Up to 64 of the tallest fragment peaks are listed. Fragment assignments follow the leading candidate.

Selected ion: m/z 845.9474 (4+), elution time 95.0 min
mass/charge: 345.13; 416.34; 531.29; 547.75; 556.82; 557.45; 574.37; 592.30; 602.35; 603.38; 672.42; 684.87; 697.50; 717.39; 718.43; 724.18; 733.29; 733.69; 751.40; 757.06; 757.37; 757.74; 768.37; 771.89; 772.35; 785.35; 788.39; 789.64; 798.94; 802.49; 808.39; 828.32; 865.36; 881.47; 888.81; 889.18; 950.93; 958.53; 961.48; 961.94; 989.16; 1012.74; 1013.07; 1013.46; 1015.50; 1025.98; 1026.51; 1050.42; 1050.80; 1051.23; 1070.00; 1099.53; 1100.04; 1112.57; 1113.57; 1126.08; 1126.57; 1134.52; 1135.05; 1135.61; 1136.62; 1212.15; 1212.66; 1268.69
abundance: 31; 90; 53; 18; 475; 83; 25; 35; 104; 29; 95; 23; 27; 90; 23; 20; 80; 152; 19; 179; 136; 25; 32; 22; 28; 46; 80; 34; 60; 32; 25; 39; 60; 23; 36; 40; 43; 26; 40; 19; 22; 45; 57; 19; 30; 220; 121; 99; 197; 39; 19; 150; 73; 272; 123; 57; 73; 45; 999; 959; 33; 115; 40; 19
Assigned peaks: 345.13 y3, 416.34 y4, 531.29 y5, 602.35 y6, 717.39 y7, 788.39 y8, 958.53 y10, 1015.50 y11, 1112.57 y12, 556.82 y12++, 592.30 y13++, 1134.52 y22++, 757.06 y22+++, 574.37 b3, 672.42 b10++, 798.94 b12++, 1025.98 b16++, 1099.53 b17++, 1212.15 b20++, 768.37 b5-H2O, 603.38 y6 iso1, 718.43 y7 iso1
Ranked matches:
- (tmtpro)-LGVPDVLDETPRPVEEFAPGLGADADALGR 99%
Elemental formula: C143[13C]7H239N37[15N]2O49 | Calculated monoisotopic mass: 3379.7584 Da | Intensity explained: 36% | Cleavages seen: 15 of 29 | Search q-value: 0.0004 | Protein match: O-methyltransferase (KY5_6675, A0A291QJR9) | Residues: 29-58 | Neutral mass: 3379.760 Da

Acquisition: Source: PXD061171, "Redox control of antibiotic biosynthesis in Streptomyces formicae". The sample derives from Streptomyces formicae. Sample details: material: whole-cell biomass; medium: SFM agar; time: 5 days growth. Proteins were subjected to digestion with trypsin. The measurements used Orbitrap Eclipse as the mass spectrometer and CID for fragmentation. Fragment m/z values are accurate only to about 0.5.